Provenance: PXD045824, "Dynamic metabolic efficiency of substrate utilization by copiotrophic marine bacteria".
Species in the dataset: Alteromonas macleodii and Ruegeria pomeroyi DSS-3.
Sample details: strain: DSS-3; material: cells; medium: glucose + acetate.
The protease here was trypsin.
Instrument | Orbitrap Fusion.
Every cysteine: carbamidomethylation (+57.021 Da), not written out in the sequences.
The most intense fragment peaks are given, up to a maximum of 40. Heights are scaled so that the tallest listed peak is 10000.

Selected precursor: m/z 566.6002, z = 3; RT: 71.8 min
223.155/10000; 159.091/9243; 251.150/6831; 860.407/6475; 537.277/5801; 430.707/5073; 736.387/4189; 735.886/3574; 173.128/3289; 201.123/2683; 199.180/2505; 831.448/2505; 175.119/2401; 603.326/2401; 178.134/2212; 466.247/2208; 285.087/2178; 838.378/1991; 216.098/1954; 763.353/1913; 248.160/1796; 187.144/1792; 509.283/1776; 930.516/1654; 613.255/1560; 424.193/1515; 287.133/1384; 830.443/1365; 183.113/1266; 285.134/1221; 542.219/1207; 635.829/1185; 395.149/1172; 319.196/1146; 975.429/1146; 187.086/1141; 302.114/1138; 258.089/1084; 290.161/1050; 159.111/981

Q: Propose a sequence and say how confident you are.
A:
1) HISAGAWDPCHFATK, probability 0.99

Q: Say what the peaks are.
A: immonium W (159.091), int. IS-CO (173.128), int. IS-H2O (183.113), int. IS (201.123), int. SAG (216.098), a2 (223.155), y2 (248.160), b2 (251.150), int. PC (258.089), int. HF (285.134), int. SAGA (287.133), int. WD (302.114), y3 (319.196), int. PCH (395.149), y7 2+ (430.707), a6 (509.283), b6 (537.277), int. PCHF (542.219), y5 (603.326), int. PCHFA (613.255), y6 (763.353), b8 (838.378), y7 (860.407), y8 (975.429)

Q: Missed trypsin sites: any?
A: No missed cleavages.

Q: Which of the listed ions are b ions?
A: b2, b6 and b8.